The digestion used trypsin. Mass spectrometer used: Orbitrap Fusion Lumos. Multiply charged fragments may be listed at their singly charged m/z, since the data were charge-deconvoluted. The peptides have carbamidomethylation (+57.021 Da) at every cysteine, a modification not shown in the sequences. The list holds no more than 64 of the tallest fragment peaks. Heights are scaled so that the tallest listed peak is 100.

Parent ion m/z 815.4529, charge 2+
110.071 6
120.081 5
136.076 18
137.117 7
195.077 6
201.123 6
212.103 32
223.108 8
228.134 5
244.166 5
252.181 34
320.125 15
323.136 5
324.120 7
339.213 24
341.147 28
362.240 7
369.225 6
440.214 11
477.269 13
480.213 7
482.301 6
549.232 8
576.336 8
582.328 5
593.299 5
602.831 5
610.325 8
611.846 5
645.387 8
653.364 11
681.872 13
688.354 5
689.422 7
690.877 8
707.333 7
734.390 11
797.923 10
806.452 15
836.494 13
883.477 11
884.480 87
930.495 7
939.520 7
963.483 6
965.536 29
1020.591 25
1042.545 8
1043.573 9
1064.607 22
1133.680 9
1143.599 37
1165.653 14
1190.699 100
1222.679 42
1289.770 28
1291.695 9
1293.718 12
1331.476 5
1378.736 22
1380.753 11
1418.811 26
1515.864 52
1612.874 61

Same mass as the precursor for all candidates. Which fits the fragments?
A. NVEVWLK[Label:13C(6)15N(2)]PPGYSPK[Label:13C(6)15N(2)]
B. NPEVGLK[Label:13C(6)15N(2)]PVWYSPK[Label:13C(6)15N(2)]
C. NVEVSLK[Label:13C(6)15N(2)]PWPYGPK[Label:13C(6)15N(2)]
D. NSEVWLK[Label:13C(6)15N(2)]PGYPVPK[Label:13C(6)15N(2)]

B (NPEVGLK[Label:13C(6)15N(2)]PVWYSPK[Label:13C(6)15N(2)]).

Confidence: near certain
Assignments:
- Imm-Y, 136.076
- y1-H2O, 137.117
- b2-NH3, 195.077
- b2, 212.103
- y2, 252.181
- b3-H2O, 323.136
- b3-NH3, 324.120
- y3, 339.213
- b3, 341.147
- b4, 440.214
- b5-NH3, 480.213
- a6, 582.328
- b6-NH3, 593.299
- b6, 610.325
- y11²⁺, 645.387
- y5, 688.354
- precursor-H2O²⁺, 806.452
- y7, 884.480
- y8, 1020.591
- y9, 1133.680
- y10, 1190.699
- y11, 1289.770
- b11, 1291.695
- b12, 1378.736
- y12, 1418.811
- y13, 1515.864